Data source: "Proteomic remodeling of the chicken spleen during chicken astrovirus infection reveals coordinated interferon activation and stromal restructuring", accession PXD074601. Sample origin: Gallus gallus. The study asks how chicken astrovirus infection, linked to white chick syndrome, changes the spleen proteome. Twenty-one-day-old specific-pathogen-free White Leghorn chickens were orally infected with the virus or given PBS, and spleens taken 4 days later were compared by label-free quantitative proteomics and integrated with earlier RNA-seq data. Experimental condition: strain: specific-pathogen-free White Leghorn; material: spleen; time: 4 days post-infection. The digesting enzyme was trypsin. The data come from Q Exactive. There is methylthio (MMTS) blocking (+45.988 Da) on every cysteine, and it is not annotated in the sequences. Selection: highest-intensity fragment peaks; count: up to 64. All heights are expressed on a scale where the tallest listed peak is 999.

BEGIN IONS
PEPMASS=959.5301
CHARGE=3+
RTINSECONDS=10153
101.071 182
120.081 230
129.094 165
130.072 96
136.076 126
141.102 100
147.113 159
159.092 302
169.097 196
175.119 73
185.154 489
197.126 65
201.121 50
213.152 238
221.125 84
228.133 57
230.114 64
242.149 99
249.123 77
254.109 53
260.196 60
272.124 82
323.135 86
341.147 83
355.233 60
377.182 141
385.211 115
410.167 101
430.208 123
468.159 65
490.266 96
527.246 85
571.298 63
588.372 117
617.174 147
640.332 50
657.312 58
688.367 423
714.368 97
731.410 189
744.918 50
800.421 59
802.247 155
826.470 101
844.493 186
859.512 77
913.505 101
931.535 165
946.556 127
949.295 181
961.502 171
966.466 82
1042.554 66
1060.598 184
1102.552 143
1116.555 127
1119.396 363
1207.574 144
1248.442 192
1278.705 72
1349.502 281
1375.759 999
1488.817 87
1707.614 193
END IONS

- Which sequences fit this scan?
  1. TFQLQLLSPSSSVIPAFNSGTITQVIK (prob. 99%)

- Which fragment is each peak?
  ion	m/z
imm(Q)	101.071
imm(F)	120.081
y(1)	147.113
a(2)	221.125
b(2)	249.123
y(2)	260.196
int SPS	272.124
int LQL	355.233
b(3)	377.182
int LSPS	385.211
int PAFN	430.208
b(4)	490.266
y(5)	588.372
b(6)	731.410
y(14)(2+)	744.918
b(7)	844.493
b(8)-H2O	913.505
y(9)	946.556
y(10)	1060.598
y(12)	1278.705
y(13)	1375.759